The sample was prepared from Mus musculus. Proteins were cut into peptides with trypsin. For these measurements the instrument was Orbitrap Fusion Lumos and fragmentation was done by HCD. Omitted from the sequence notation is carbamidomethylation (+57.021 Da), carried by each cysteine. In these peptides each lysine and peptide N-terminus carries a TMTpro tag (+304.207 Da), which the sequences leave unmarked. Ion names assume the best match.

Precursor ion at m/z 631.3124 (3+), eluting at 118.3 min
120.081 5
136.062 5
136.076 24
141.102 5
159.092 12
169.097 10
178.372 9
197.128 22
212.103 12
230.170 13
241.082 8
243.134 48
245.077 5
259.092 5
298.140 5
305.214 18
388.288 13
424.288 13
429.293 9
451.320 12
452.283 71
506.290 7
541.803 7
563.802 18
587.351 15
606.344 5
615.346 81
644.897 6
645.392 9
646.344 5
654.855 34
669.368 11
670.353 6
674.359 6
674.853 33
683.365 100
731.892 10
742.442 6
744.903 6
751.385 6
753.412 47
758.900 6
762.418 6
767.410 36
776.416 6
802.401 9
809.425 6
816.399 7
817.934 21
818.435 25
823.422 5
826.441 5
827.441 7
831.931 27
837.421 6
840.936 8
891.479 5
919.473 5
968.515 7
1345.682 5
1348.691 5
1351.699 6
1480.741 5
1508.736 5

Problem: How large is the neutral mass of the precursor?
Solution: Applying (m/z − 1.00728) × 3 yields 1890.915 Da.

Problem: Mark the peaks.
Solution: {"b10-H3PO4++": 683.365, "b2": 615.346, "b1": 452.283, "y2-H2O": 243.134, "b12-H3PO4++": 767.410, "b9-H3PO4++": 654.855, "b13-H3PO4++": 831.931, "imm Y": 136.076, "intact tag": 305.214, "b7++": 563.802, "a2": 587.351, "a1": 424.288, "internal-PN": 212.103, "internal-PA": 169.097, "b11-H3PO4++": 731.892, "b12++": 816.399, "y10-H3PO4": 968.515, "imm F": 120.081, "internal-PA-CO": 141.102, "b4": 826.441, "internal-PAE": 298.140}

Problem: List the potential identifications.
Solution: FYPNSGRLS[Phospho]GPAEL
Estimated probability: 0.95